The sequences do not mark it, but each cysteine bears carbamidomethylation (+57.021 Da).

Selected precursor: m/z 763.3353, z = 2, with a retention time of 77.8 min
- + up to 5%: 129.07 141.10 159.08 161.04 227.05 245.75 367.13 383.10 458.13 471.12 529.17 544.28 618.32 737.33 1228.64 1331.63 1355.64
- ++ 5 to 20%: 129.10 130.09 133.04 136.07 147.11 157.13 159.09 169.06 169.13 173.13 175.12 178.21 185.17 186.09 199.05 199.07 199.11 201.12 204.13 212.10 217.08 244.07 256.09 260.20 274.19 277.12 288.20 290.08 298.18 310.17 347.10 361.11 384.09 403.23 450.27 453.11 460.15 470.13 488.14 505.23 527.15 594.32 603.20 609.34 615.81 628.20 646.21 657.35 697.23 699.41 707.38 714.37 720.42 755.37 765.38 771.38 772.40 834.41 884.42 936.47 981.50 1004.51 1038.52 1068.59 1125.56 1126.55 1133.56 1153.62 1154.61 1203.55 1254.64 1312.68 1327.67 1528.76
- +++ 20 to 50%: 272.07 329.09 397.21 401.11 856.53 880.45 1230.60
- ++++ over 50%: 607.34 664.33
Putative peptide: CQ[Ammonia-loss]ESGTCIPLSYK (prob. 75%); alternatively something unlisted (prob. 25%)
Ion assignments:
* 129.10 = y1-H2O
* 130.09 = y1-NH3
* 133.04 = a1
* 136.07 = imm(Y)
* 147.11 = y1
* 244.07 = a2
* 272.07 = b2
* 298.18 = int(PLS)
* 310.17 = y2
* 383.10 = b3-H2O
* 384.09 = b3-NH3
* 397.21 = y3
* 401.11 = b3
* 460.15 = a4
* 470.13 = b4-H2O
* 488.14 = b4
* 527.15 = b5-H2O
* 607.34 = y5
* 628.20 = b6-H2O
* 646.21 = b6
* 720.42 = y6
* 880.45 = y7
* 981.50 = y8
* 1038.52 = y9
* 1125.56 = y10

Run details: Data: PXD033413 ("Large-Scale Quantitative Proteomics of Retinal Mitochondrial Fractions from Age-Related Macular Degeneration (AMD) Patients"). Sample species: Homo sapiens. Recorded for this sample: material: retinal pigment epithelium, organelle-enriched fraction; clinical group: no AMD (Minnesota Grading System stage 1). Protein cleavage by trypsin. What were the spectra measured on? Orbitrap Fusion Lumos.